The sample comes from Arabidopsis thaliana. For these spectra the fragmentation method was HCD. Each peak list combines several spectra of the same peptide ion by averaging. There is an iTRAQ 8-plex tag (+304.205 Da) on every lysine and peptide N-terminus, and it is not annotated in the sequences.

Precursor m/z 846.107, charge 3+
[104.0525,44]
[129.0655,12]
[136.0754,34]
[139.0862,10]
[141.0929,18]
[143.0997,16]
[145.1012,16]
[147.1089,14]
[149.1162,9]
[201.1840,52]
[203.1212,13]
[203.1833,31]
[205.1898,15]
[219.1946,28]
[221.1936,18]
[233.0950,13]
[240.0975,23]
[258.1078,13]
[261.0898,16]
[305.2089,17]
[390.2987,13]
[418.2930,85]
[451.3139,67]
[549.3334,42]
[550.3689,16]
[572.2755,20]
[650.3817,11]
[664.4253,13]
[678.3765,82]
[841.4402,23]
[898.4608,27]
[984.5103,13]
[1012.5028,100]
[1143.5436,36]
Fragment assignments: {"451.3139": "y1 +K", "664.4253": "y3 +NV", "418.2930": "b1 +L", "549.3334": "b2 +M", "678.3765": "b3 +E", "841.4402": "b4 +Y", "898.4608": "b5 +G", "1012.5028": "b6 +N", "1143.5436": "b7 +M", "390.2987": "a1", "650.3817": "a3", "984.5103": "a6", "233.0950": "int. ME-CO", "240.0975": "int. EQ-H2O", "258.1078": "int. EQ", "261.0898": "int. ME", "104.0525": "Imm-M", "136.0754": "Imm-Y", "305.2089": "intact tag"}
Proposed peptides:
- LMEYGNMLVMEQENVK (prob. 0.99)
Molecular formula: C96[13C]14H182N26[15N]2O33S3; Matched intensity: 70%; Backbone bonds with an ion: 9 of 15; Protein match: Ribulose bisphosphate carboxylase/oxygenase activase, chloroplastic (RCA, P10896); Location: 393-408; Organism: Arabidopsis thaliana; Order not shown by the fragments: L8-E13, N14-V15